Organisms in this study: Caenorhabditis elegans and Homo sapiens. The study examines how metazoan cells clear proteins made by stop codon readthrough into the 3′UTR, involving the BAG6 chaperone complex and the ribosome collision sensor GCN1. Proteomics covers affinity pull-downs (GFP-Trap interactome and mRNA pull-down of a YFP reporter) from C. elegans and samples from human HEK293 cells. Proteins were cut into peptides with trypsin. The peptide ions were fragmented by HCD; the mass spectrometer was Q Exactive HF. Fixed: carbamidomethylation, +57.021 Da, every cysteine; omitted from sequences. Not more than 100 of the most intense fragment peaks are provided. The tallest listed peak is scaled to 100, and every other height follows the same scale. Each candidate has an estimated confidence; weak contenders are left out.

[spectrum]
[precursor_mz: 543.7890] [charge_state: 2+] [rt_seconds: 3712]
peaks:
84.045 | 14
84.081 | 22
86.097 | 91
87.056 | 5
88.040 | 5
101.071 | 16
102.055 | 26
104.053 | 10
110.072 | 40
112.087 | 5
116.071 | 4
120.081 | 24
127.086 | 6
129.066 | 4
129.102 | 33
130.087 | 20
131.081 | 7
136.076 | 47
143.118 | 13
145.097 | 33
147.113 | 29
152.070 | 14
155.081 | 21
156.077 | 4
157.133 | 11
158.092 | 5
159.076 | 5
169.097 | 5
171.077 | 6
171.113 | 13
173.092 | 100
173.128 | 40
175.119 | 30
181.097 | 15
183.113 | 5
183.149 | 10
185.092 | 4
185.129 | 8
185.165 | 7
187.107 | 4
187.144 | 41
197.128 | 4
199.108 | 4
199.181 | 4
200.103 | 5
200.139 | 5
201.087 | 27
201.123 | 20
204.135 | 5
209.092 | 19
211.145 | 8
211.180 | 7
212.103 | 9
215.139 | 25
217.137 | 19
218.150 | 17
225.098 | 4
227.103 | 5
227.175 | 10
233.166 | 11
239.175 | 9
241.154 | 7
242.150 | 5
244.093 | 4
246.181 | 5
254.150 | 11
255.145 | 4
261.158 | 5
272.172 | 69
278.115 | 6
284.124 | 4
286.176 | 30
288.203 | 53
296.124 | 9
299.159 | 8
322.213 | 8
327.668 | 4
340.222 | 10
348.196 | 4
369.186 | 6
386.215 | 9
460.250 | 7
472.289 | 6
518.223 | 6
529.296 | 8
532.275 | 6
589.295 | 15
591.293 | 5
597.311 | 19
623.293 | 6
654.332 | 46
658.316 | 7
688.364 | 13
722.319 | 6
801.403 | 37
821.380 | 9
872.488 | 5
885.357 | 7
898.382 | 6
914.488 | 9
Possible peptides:
- TALFGPNPNR	confident
Elemental formula: C48H75N15O14; Monoisotopic mass: 1085.5618 Da; Precursor mass error: +1.5 ppm; Explained intensity: 32%; Bond coverage: 6 of 9; Protein: V-type proton ATPase subunit E (vha-8, Q95X44); Protein positions: 213-222; Observed mass: 1085.563 Da
Peak assignments: immonium L/I 86.097, immonium N 87.056, immonium R-NH3 112.087, immonium F 120.081, a2 145.097, b2-H2O 155.081, y1-NH3 158.092, b2 173.092, y1 175.119, b3 286.176, y5^2 299.159, y6^2 327.668, y3-NH3 369.186, y3 386.215, y5 597.311, y6 654.332, y7 801.403, y8 914.488